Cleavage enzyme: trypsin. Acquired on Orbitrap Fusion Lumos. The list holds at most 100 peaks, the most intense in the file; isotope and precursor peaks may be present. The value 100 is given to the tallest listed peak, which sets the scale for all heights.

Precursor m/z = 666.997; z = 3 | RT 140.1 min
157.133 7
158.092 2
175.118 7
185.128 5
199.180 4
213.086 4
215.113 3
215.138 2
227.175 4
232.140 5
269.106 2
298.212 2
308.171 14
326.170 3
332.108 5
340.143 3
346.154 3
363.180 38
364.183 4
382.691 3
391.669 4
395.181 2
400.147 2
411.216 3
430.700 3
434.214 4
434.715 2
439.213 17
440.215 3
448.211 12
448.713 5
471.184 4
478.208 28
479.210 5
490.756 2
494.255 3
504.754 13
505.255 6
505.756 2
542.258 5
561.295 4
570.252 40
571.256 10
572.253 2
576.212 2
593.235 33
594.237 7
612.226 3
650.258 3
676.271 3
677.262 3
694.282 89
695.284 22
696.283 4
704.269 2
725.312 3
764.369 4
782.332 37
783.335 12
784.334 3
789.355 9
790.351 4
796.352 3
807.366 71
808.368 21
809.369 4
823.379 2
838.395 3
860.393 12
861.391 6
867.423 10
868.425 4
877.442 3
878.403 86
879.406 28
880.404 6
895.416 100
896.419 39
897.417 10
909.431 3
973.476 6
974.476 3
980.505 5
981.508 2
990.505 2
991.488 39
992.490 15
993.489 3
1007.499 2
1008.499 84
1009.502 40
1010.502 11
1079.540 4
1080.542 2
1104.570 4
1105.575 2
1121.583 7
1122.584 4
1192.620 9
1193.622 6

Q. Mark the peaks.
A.
  175.12 y1+ +R
  232.14 y2+ +G
  363.18 y3+ +M
  478.21 y4+ +D
  593.24 y5+ +D
  694.28 y6+ +T
  807.37 y7+ +L
  878.40 y8+ +A
  991.49 y9+ +L
  1104.57 y10+ +L
  308.17 b3+ +VAH
  439.21 b4+ +M
  570.25 b5+ +M
  782.33 b7+ +PD
  391.67 b7++
  895.42 b8+ +I
  448.21 b8++
  1008.50 b9+ +L
  504.75 b9++
  1121.58 b10+ +L
  561.30 b10++
  1192.62 b11+ +A
  158.09 y1-NH3+
  215.11 y2-NH3+
  346.15 y3-NH3+
  576.21 y5-NH3+
  676.27 y6-H2O+
  677.26 y6-NH3+
  789.36 y7-H2O+
  395.18 y7-H2O++
  860.39 y8-H2O+
  430.70 y8-H2O++
  973.48 y9-H2O+
  411.22 a4+
  542.26 a5+
  867.42 a8+
  980.51 a9+
  157.13 internal LA-CO
  185.13 internal LA
  199.18 internal IL-CO
  213.09 internal PD
  215.14 internal LT
  227.18 internal IL
  269.11 internal HM
  298.21 internal LLA
  326.17 internal PDI
  332.11 internal TDD
  340.14 internal AHM
  400.15 internal HMM
  471.18 internal AHMM
  364.18 y3+ 13C
  440.22 b4+ 13C
  448.71 b8++ 13C
  479.21 y4+ 13C
  505.26 b9++ 13C
  505.76 b9++ 13C2
  571.26 b5+ 13C
  594.24 y5+ 13C
  695.28 y6+ 13C
  696.28 y6+ 13C2
  783.34 b7+ 13C
  784.33 b7+ 13C2
  808.37 y7+ 13C
  809.37 y7+ 13C2
  861.39 y8-H2O+ 13C
  868.43 a8+ 13C
  879.41 y8+ 13C
  880.40 y8+ 13C2
  896.42 b8+ 13C
  897.42 b8+ 13C2
  974.48 y9-H2O+ 13C
  981.51 a9+ 13C
  992.49 y9+ 13C
  993.49 y9+ 13C2
  1009.50 b9+ 13C
  1010.50 b9+ 13C2
  1105.58 y10+ 13C
  1122.58 b10+ 13C
  1193.62 b11+ 13C

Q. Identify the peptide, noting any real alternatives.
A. VAHMMPDILLALTDDMGR
Posterior probability: 0.99
Runners-up: none

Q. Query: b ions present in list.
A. b3, b4, b5, b7, b8, b9, b10 and b11.

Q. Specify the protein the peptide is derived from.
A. Lecithin retinol acyltransferase (LRAT, O95237), residues 70 to 87.

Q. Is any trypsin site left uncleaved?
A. It has none.

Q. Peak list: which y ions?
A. y1, y2, y3, y4, y5, y6, y7, y8, y9 and y10.